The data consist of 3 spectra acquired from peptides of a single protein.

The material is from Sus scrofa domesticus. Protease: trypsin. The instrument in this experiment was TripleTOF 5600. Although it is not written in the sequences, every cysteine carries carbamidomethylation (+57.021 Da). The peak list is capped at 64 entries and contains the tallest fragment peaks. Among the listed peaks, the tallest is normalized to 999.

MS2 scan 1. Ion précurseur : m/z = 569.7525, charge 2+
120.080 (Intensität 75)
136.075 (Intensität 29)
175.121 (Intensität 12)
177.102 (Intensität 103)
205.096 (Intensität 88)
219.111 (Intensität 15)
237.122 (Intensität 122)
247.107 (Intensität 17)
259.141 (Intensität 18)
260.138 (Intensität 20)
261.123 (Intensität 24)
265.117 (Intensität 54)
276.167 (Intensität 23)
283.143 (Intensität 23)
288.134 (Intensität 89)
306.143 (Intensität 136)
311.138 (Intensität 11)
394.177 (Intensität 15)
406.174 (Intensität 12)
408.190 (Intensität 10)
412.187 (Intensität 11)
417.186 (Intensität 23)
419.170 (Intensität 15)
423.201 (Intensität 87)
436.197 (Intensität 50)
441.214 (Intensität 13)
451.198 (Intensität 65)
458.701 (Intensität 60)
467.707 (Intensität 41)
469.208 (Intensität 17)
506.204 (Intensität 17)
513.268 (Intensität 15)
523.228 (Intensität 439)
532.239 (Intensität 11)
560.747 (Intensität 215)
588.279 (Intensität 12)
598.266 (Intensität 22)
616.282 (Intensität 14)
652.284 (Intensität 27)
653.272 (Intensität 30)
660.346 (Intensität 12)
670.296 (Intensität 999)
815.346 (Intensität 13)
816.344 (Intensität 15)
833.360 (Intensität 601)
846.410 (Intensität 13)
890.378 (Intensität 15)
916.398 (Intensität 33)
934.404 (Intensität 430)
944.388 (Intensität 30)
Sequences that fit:
* GFTYFSCTR (prob. 99%)
What each peak is:
| m/z | ion |
|---|---|
| 120.080 | Imm-F |
| 136.075 | Imm-Y |
| 175.121 | y1 |
| 177.102 | a2 |
| 205.096 | b2 |
| 237.122 | int. TY-CO |
| 247.107 | int. TY-H2O |
| 259.141 | y2-NH3 |
| 265.117 | int. TY |
| 276.167 | y2 |
| 283.143 | int. YF-CO |
| 288.134 | b3-H2O |
| 306.143 | b3 |
| 311.138 | int. YF |
| 394.177 | int. FTY-H2O |
| 412.187 | int. FTY |
| 417.186 | y6²⁺ |
| 419.170 | y3-NH3 |
| 436.197 | y3 |
| 441.214 | a4 |
| 451.198 | b4-H2O |
| 458.701 | y7-H2O²⁺ |
| 467.707 | y7²⁺ |
| 469.208 | b4 |
| 506.204 | y4-NH3 |
| 523.228 | y4 |
| 532.239 | y8-H2O²⁺ |
| 560.747 | parent-H2O²⁺ |
| 588.279 | a5 |
| 598.266 | b5-H2O |
| 616.282 | b5 |
| 652.284 | y5-H2O |
| 653.272 | y5-NH3 |
| 670.296 | y5 |
| 815.346 | y6-H2O |
| 816.344 | y6-NH3 |
| 833.360 | y6 |
| 916.398 | y7-H2O |
| 934.404 | y7 |

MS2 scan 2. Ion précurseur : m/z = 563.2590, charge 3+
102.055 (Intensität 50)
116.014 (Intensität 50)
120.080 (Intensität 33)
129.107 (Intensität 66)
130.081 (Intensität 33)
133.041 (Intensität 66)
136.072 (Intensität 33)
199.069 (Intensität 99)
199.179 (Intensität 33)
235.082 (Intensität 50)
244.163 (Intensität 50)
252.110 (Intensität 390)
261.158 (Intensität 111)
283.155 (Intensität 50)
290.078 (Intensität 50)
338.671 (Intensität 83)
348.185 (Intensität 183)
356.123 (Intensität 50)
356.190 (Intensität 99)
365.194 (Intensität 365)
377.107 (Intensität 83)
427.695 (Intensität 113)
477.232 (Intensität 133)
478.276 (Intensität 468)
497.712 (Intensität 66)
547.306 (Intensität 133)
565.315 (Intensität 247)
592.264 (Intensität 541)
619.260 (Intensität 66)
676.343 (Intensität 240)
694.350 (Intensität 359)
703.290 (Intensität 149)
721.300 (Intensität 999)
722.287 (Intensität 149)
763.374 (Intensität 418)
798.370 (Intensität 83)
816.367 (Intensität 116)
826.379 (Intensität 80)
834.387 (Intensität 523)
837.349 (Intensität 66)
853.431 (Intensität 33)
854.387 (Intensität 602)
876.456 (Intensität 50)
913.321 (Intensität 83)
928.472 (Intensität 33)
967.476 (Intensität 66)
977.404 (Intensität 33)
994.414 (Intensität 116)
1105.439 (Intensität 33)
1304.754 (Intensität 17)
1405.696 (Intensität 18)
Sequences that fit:
* NHIISECLEDESNK (prob. 99%)
What each peak is:
| m/z | ion |
|---|---|
| 102.055 | Imm-E |
| 235.082 | b2-NH3 |
| 252.110 | b2 |
| 261.158 | y2 |
| 283.155 | b5²⁺ |
| 338.671 | b6-H2O²⁺ |
| 348.185 | y3 |
| 365.194 | b3 |
| 427.695 | b7²⁺ |
| 477.232 | y4 |
| 478.276 | b4 |
| 497.712 | y8²⁺ |
| 547.306 | b5-H2O |
| 565.315 | b5 |
| 592.264 | y5 |
| 676.343 | b6-H2O |
| 694.350 | b6 |
| 703.290 | y6-H2O |
| 721.300 | y6 |
| 816.367 | y7-H2O |
| 834.387 | y7 |
| 837.349 | b7-NH3 |
| 854.387 | b7 |
| 967.476 | b8 |
| 977.404 | y8-NH3 |
| 994.414 | y8 |
| 1105.439 | y9-H2O |

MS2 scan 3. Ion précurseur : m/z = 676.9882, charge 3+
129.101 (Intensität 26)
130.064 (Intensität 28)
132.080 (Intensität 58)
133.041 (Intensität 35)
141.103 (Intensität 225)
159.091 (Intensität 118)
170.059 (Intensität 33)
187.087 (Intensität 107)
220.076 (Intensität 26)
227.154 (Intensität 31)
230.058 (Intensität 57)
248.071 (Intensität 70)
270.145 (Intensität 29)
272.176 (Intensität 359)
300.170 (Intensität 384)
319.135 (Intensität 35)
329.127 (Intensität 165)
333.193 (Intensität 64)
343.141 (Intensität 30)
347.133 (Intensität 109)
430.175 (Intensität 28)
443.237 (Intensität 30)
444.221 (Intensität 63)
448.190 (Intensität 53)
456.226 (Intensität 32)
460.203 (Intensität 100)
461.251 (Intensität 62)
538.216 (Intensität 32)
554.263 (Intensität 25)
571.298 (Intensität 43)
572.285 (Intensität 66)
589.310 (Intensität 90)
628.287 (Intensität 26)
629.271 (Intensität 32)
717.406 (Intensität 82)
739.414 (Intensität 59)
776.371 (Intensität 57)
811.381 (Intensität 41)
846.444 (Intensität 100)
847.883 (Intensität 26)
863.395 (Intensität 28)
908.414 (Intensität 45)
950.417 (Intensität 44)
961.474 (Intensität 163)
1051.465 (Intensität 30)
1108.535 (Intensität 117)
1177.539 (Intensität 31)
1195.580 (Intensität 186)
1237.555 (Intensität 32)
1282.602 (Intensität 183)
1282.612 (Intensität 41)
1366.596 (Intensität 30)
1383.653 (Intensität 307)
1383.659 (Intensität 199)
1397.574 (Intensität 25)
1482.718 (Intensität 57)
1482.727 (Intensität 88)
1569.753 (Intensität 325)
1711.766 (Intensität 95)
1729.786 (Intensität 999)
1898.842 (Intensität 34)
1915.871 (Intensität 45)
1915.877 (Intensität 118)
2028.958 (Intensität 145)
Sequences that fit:
* LWCSVTSSFDEKQQWK (prob. 99%)
What each peak is:
| m/z | ion |
|---|---|
| 129.101 | y1-H2O |
| 133.041 | Imm-C(cam) |
| 159.091 | Imm-W |
| 220.076 | int. CS-CO |
| 230.058 | int. CS-H2O |
| 248.071 | int. CS |
| 272.176 | a2 |
| 300.170 | b2 |
| 333.193 | y2 |
| 443.237 | y3-H2O |
| 444.221 | y3-NH3 |
| 448.190 | int. CSVT |
| 460.203 | b3 |
| 461.251 | y3 |
| 571.298 | y4-H2O |
| 572.285 | y4-NH3 |
| 589.310 | y4 |
| 628.287 | b5-H2O |
| 717.406 | y5 |
| 776.371 | y13-H2O²⁺ |
| 846.444 | y6 |
| 961.474 | y7 |
| 1108.535 | y8 |
| 1195.580 | y9 |
| 1282.602 | y10 |
| 1383.653 | y11 |
| 1482.727 | y12 |
| 1569.753 | y13 |
| 1711.766 | y14-H2O |
| 1729.786 | y14 |
| 1898.842 | y15-NH3 |
| 1915.871 | y15 |
| 2028.958 | parent |

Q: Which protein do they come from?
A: Epididymal sperm-binding protein 1 (ELSPBP1, Q7YR83).

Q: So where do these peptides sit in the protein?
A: GFTYFSCTR (37-45), LWCSVTSSFDEKQQWK (98-113), NHIISECLEDESNK (137-150).

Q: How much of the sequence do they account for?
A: 17% coverage, from 39 of 223 residues.